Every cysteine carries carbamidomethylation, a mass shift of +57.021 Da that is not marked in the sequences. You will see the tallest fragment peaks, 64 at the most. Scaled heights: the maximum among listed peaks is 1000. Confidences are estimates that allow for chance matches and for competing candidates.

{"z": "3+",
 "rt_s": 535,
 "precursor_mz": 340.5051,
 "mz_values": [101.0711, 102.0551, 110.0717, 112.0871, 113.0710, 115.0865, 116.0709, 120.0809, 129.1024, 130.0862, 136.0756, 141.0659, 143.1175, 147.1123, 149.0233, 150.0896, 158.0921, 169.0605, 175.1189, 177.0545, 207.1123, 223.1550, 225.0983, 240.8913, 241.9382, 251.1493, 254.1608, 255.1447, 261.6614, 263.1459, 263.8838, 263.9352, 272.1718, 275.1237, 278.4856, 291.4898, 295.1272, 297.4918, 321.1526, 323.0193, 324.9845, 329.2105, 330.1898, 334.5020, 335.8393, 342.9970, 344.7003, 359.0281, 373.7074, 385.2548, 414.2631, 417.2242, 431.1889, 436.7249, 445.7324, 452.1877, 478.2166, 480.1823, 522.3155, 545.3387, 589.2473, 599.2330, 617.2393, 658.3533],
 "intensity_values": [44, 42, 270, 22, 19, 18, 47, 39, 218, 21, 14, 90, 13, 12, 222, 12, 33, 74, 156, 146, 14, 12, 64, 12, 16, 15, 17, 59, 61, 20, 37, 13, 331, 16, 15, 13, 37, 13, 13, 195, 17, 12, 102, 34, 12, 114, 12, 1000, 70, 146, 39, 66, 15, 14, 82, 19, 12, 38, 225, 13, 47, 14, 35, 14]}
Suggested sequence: EGSSHHLPR (confidence 0.99)
Elemental formula: C42H66N16O14
Source protein: Putative protein SPATA31J1 (SPATA31J1, A6NFR6)
Residues: 122-130
Organism: Homo sapiens
Residues the ladder does not order: none
Annotation:
102.0551	a1
110.0717	H immonium
112.0871	R-NH3 immonium
158.0921	y1-NH3
169.0605	b2-H2O
175.1189	y1
254.1608	y2-H2O
255.1447	y2-NH3
261.6614	y4 2+
272.1718	y2
278.4856	y7 3+
297.4918	y8 3+
330.1898	y5 2+
334.5020	parent-H2O 3+
373.7074	y6 2+
385.2548	y3
417.2242	y7 2+
436.7249	y8-H2O 2+
445.7324	y8 2+
480.1823	b5-H2O
522.3155	y4
617.2393	b6-H2O

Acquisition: The sample under study is from Homo sapiens. The peptides come from proteins digested with trypsin. Peptide fragmentation: HCD.